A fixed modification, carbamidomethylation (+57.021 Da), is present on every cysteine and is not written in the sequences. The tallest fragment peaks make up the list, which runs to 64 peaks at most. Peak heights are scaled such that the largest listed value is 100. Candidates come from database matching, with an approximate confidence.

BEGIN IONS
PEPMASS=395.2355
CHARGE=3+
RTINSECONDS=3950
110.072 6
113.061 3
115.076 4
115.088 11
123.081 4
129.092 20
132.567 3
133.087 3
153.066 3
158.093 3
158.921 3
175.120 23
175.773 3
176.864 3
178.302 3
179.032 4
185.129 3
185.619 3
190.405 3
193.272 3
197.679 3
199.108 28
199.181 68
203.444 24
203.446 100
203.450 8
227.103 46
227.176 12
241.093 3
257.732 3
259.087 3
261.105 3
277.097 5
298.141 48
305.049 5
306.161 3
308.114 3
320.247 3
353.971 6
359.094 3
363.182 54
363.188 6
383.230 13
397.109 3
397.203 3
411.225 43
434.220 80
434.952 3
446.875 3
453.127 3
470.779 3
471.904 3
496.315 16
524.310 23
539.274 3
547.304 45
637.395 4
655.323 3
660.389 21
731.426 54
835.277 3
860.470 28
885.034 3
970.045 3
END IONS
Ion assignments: y1 at 175.12 | y2 at 306.16 | y3 at 363.18 | y4 at 434.22 | y5 at 547.30 | y6 at 660.39 | y7 at 731.43 | y8 at 860.47 | b2 at 227.18 | b5 at 524.31 | b6 at 637.40 | y1-NH3 at 158.09 | a2 at 199.18 | a5 at 496.32 | int. AL at 185.13 | int. PE-CO at 199.11 | int. PE at 227.10 | int. PEA at 298.14 | int. IPEA at 411.23
Putative IDs:
- LIPEALLAGMR - 99%
Chemical formula: C53H94N14O14S; Precursor error: +4.4 ppm; Intensity explained: 66%; Bonds covered: 9 of 10; Organism: Homo sapiens; Measured neutral mass: 1182.685 Da

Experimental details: Taxonomy: Homo sapiens. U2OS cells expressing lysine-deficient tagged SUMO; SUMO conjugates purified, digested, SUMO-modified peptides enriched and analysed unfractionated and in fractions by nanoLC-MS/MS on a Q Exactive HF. Experimental condition: strain: U2OS; material: cells; method: Q Exactive HF; fraction: F3. The proteins were cleaved with trypsin. Fragmentation | HCD.